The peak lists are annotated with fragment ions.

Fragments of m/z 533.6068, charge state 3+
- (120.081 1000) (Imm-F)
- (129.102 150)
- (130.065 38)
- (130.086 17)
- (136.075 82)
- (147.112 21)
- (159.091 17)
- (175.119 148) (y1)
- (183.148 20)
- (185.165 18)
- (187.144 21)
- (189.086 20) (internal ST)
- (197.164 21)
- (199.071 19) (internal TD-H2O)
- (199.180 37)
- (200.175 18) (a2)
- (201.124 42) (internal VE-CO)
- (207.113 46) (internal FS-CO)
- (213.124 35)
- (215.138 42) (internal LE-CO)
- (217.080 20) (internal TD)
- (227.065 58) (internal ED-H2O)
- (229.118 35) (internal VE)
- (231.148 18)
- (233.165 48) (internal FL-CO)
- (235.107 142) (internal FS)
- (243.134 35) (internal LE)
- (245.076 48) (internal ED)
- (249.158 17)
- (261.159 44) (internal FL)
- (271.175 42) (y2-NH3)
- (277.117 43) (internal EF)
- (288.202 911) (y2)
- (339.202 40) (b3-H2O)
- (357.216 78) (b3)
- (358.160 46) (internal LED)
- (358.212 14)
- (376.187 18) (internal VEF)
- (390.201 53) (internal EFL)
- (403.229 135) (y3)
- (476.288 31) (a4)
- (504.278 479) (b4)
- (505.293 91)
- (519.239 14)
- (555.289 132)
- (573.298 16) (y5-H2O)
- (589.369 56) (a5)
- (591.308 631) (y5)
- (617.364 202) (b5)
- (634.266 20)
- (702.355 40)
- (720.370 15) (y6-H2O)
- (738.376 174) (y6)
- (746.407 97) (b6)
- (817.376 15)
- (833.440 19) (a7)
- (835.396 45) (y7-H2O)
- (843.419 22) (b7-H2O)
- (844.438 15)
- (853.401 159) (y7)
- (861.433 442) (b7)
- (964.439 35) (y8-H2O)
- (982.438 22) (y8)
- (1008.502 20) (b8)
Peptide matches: {"KVEFLEDFSTDIR": 0.99}
PTMs: none
Intensity explained: 87%
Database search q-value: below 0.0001
Precursor neutral mass: 1597.799 Da
Residues whose order the peaks leave open: K1-E3, S9-T10

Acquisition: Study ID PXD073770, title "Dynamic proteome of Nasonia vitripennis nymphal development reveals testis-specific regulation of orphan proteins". Species of origin: Nasonia vitripennis. Proteins were proteolysed with trypsin. Acquisition instrument: Q Exactive HF.